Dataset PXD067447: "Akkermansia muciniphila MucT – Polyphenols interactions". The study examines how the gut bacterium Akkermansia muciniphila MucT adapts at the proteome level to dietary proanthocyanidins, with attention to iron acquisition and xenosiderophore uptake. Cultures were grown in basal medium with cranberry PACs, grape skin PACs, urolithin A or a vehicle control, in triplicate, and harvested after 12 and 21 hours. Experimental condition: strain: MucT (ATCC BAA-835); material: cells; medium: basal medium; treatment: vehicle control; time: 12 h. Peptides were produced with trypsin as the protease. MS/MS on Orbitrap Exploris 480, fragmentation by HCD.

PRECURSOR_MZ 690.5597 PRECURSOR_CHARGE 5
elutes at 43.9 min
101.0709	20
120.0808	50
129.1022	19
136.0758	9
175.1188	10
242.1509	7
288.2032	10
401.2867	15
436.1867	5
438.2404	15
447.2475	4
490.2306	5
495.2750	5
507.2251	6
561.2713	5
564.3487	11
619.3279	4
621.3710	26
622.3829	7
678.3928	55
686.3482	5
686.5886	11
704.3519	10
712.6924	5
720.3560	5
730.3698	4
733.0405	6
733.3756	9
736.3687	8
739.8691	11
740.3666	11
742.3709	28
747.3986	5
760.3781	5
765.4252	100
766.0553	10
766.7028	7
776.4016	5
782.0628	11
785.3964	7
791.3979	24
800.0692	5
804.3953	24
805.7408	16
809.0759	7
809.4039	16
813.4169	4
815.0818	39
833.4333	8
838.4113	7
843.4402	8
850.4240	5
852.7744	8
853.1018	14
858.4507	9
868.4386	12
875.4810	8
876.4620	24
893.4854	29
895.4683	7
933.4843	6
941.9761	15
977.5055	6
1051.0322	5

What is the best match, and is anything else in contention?
KDNAAAGAFYRELAEKFPSSAFALQSGGYLLR (very high)

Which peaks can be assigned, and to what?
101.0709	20 immonium Q
120.0808	50 immonium F
129.1022	19 none
136.0758	9 immonium Y
175.1188	10 y1+
242.1509	7 int LQ
288.2032	10 y2+
401.2867	15 y3+
436.1867	5 none
438.2404	15 y8-H2O++
447.2475	4 y8++
490.2306	5 int PSSAF
495.2750	5 y9-NH3++
507.2251	6 none
561.2713	5 none
564.3487	11 y4+
619.3279	4 none
621.3710	26 y5+
622.3829	7 none
678.3928	55 y6+
686.3482	5 none
686.5886	11 none
704.3519	10 b13++
712.6924	5 none
720.3560	5 none
730.3698	4 none
733.0405	6 none
733.3756	9 none
736.3687	8 none
739.8691	11 b14++
740.3666	11 b14++ iso1
742.3709	28 b21+++
747.3986	5 none
760.3781	5 none
765.4252	100 y7+
766.0553	10 none
766.7028	7 none
776.4016	5 none
782.0628	11 none
785.3964	7 none
791.3979	24 b22+++
800.0692	5 none
804.3953	24 b15++
805.7408	16 none
809.0759	7 none
809.4039	16 none
813.4169	4 none
815.0818	39 b23+++
833.4333	8 none
838.4113	7 none
843.4402	8 none
850.4240	5 none
852.7744	8 b24+++
853.1018	14 b24+++ iso1
858.4507	9 none
868.4386	12 b16++
875.4810	8 y8-H2O+
876.4620	24 y8-NH3+
893.4854	29 y8+
895.4683	7 none
933.4843	6 none
941.9761	15 b17++
977.5055	6 y18-NH3++
1051.0322	5 none

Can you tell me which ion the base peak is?
m/z 765.4252 represents y7+, namely the last 7 residues (SGGYLLR), charge 1+.

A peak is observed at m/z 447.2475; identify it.
m/z 447.2475, ion y8++, the last 8 residues (QSGGYLLR), charge 2+.

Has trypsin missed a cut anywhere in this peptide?
The chain stayed uncut after K1, R11 and K16, which makes 3.

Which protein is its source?
Ancillary SecYEG translocon subunit/Cell division coordinator CpoB TPR domain-containing protein (Amuc_1056, B2UQZ7), residues 195 to 226.